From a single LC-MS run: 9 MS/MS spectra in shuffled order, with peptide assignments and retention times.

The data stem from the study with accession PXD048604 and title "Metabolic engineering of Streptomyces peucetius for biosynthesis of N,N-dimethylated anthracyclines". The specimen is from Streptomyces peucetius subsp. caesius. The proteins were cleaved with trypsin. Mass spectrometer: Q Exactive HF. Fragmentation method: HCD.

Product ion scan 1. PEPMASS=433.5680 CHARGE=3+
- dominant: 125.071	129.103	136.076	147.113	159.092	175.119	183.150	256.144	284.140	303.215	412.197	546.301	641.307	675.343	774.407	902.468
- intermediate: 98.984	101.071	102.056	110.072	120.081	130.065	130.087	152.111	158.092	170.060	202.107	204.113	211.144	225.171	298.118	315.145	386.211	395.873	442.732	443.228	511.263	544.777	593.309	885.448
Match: IPWQVEQDRK
Posterior probability: 0.99
Peak labels: 101.071 Imm-Q, 102.056 Imm-E, 129.103 y1-18, 130.087 y1-17, 147.113 y1, 152.111 y2^2, 159.092 Imm-W, 183.150 a2, 211.144 b2, 256.144 int(PW-28), 284.140 int(PW), 303.215 y2, 315.145 int(WQ), 395.873 y9^3, 412.197 int(PWQ), 442.732 y7-18^2, 443.228 y7-17^2, 511.263 int(PWQV), 544.777 y8^2, 546.301 y4, 593.309 y9^2, 675.343 y5, 774.407 y6, 885.448 y7-17, 902.468 y7
Recorded at 31.2 min

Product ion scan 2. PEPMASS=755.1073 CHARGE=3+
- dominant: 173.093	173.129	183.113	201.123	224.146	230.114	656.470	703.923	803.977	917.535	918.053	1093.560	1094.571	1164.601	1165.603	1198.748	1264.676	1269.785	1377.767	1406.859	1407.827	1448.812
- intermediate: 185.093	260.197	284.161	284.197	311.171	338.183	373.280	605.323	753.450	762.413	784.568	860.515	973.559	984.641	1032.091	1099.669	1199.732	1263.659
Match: VTTQNLTVHAVDAEKGLLLIK
Posterior probability: 0.99
Peak labels: 173.129 a2, 183.113 b2-18, 201.123 b2, 230.114 int(TQ), 260.197 y2, 284.161 b3-18, 284.197 int(GLL), 338.183 int(TVH), 373.280 y3, 656.470 y6, 703.923 y13^2, 753.450 y14^2, 784.568 y7, 803.977 y15^2, 860.515 y16^2, 917.535 y17^2, 984.641 y9, 1032.091 y19^2, 1099.669 y10, 1198.748 y11, 1269.785 y12, 1406.859 y13
Recorded at 51.7 min

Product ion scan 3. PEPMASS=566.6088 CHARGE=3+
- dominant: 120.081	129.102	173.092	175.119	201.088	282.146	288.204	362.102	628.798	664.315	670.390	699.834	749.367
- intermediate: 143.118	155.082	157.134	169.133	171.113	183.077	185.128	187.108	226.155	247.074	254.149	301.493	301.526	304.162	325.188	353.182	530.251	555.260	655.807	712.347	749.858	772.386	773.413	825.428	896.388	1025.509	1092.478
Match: EAVAAFGRGEC[+57.0215]FVER
Posterior probability: 0.99
Peak labels: 120.081 Imm-F, 143.118 int(AV-28), 171.113 int(AV), 173.092 a2, 175.119 y1, 183.077 b2-18, 201.088 b2, 282.146 b3-18, 304.162 y2, 353.182 b4-18, 555.260 y9^2, 628.798 y10^2, 655.807 y11-17^2, 664.315 y11^2, 699.834 y12^2, 749.367 y13^2, 896.388 y7, 1092.478 y9-17
Recorded at 38.8 min

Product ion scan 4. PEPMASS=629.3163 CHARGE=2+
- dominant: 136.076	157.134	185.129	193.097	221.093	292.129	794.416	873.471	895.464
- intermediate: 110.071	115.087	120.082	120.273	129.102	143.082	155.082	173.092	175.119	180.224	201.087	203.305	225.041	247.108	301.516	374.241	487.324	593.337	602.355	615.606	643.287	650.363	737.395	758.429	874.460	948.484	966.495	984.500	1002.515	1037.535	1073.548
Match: GYAATGSGSIFAR
Posterior probability: 0.99
Peak labels: 115.087 int(AA-28), 120.082 Imm-F, 136.076 Imm-Y, 143.082 int(AA), 155.082 int(AT-18), 173.092 int(AT), 175.119 y1, 193.097 a2, 221.093 b2, 292.129 b3, 593.337 y5, 650.363 y6, 737.395 y7, 794.416 y8, 895.464 y9, 948.484 y10-18, 966.495 y10, 1037.535 y11
Recorded at 37.2 min

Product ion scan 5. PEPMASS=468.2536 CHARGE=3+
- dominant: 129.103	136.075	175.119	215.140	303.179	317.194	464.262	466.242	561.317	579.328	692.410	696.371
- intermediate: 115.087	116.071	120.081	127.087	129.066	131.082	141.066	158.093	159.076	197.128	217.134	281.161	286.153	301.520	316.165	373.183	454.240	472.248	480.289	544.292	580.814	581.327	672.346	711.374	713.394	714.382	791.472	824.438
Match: EIVRTDQPFAAR
Posterior probability: 0.99
Peak labels: 120.081 Imm-F, 158.093 y1-17, 175.119 y1, 215.140 a2, 281.161 y5^2, 316.165 int(PFA), 317.194 y3, 373.183 int(RTD), 464.262 y4, 544.292 y5-17, 561.317 y5, 580.814 y10^2, 672.346 y6-17, 696.371 b6-18, 714.382 b6
Looks chimeric with: ASGPGNKVILYGAR/3 at m/z 468.27, with 159.076 b2, 303.179 y3, 466.242 y4, 579.328 y5, 692.410 y6
Recorded at 31.0 min

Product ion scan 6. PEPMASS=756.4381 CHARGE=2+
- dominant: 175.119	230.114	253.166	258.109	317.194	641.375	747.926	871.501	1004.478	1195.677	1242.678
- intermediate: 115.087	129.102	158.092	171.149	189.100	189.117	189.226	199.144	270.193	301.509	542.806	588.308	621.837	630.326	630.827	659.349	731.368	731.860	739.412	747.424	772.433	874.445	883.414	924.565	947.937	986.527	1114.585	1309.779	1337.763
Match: IRKQDVIAAAEAAR
Posterior probability: 0.99
Peak labels: 158.092 y1-17, 175.119 y1, 253.166 b2-17, 270.193 b2, 317.194 y3, 588.308 y6, 641.375 b5, 659.349 y7, 747.926 p-17^2, 772.433 y8, 871.501 y9, 924.565 b8, 986.527 y10, 1114.585 y11, 1195.677 b11, 1242.678 y12, 1337.763 b13
Recorded at 30.9 min

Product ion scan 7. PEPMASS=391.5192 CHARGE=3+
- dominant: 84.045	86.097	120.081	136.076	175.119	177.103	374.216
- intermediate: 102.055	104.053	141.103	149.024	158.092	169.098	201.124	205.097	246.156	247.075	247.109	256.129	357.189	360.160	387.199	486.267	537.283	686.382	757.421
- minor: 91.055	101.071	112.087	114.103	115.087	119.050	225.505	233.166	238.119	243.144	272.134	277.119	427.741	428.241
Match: MDLFEYQAR
Posterior probability: 0.99
Peak labels: 84.045 Imm-E-18, 86.097 Imm-L/I, 101.071 Imm-Q, 102.055 Imm-E, 104.053 Imm-M, 112.087 Imm-R-17, 120.081 Imm-F, 136.076 Imm-Y, 158.092 y1-17, 175.119 y1, 246.156 y2, 247.075 b2, 277.119 int(FE), 357.189 y3-17, 360.160 b3, 374.216 y3, 537.283 y4
Recorded at 46.6 min

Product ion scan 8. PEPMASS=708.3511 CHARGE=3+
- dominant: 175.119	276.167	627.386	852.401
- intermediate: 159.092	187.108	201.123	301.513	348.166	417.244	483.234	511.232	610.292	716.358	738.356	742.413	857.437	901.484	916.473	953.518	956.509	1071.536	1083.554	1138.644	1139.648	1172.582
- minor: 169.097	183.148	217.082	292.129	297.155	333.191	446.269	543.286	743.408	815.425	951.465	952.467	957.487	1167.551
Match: [-17.0265]-QVHYVQNVTDVDDPLLER
Posterior probability: 0.99
Peak labels: 175.119 y1, 201.123 int(VT), 217.082 int(TD), 348.166 b3, 417.244 y3, 483.234 a4, 511.232 b4, 610.292 b5, 627.386 y5, 738.356 b6, 742.413 y6, 852.401 b7, 857.437 y7, 951.465 b8, 952.467 b8+i, 956.509 y8, 1071.536 y9, 1167.551 b10, 1172.582 y10
Recorded at 53.1 min

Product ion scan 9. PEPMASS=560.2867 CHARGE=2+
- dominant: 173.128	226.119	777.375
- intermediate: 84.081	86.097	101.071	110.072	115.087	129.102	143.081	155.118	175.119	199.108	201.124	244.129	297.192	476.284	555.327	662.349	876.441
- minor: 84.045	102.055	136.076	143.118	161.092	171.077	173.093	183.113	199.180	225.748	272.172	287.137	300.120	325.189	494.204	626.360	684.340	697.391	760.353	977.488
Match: AATVDGETVTR
Posterior probability: 0.99
Peak labels: 84.045 Imm-E-18, 102.055 Imm-E, 115.087 a2, 143.081 b2, 173.093 int(AT), 173.128 int(TV-28), 175.119 y1, 183.113 int(TV-18), 201.124 int(TV), 226.119 b3-18, 244.129 b3, 325.189 b4-18, 476.284 y4, 662.349 y6, 760.353 y7-17, 777.375 y7, 876.441 y8, 977.488 y9
Recorded at 20.3 min